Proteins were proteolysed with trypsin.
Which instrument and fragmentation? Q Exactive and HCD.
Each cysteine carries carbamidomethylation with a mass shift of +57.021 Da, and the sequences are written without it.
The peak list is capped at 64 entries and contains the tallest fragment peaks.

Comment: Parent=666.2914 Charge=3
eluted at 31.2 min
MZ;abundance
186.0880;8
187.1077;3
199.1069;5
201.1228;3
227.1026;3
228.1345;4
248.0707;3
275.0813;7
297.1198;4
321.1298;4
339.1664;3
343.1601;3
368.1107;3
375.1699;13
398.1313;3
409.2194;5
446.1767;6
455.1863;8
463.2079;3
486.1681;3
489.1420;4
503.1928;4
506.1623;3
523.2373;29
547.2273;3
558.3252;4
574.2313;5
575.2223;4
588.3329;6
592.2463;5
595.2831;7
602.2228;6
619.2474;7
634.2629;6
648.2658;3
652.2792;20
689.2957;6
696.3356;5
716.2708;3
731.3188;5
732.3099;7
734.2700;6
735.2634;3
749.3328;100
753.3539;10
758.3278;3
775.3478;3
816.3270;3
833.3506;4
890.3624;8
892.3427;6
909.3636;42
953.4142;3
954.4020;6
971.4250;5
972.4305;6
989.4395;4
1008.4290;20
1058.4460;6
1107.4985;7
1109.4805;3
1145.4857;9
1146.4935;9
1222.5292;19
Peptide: GVSGSCNIDVVCPEGN[Ammonia-loss]GHR
Est. probability: 0.35
Observed mass: 1995.852 Da
Annotation:
int. VS: 187.11
int. PE-CO: 199.11
int. PE: 227.10
int. NI: 228.13
int. SC: 248.07
int. CN: 275.08
int. NID: 343.16
y7++: 375.17
y8-H2O++: 446.18
y8++: 455.19
int. CNID: 503.19
y5+: 523.24
int. PEGN[Ammonia-loss]GH: 575.22
y6-H2O+: 634.26
y6+: 652.28
y7-H2O+: 731.32
y7-NH3+: 732.31
y7+: 749.33
b8+: 775.35
b9+: 890.36
y8-NH3+: 892.34
y8+: 909.36
b10-H2O+: 971.43
b10-H2O+ iso1: 972.43
b10+: 989.44
y9+: 1008.43
y10+: 1107.50
y11+: 1222.53